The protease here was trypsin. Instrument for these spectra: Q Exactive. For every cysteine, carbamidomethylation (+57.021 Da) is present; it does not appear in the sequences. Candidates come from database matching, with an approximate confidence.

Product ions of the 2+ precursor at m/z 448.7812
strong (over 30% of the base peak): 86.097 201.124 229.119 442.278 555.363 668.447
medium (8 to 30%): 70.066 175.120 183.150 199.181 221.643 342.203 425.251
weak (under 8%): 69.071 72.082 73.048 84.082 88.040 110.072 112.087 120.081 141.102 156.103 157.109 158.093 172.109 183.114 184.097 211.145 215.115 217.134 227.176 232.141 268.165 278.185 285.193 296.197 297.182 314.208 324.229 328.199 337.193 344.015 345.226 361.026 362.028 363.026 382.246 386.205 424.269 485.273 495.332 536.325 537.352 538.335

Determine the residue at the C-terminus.
It is arginine (R).

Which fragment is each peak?
175.12,y1
232.14,y2
345.23,y3
442.28,y4
221.64,y4^2
555.36,y5
278.19,y5^2
668.45,y6
229.12,b2
342.20,b3
157.11,y1-H2O
158.09,y1-NH3
215.12,y2-NH3
328.20,y3-NH3
424.27,y4-H2O
425.25,y4-NH3
538.34,y5-NH3
88.04,a1
201.12,a2
314.21,a3
183.15,int. LP-CO
199.18,int. LI-CO
211.15,int. LP
227.18,int. LI
268.17,int. PIG
324.23,int. ILP
70.07,imm P
86.10,imm L/I
112.09,imm R-NH3

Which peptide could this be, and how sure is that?
1) DLILPIGR (0.99)

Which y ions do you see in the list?
y1, y2, y3, y4, y5 and y6.

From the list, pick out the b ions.
b2 and b3.

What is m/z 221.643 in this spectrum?
Peak m/z 221.643 -> y4^2: the last 4 residues (PIGR), charge 2+.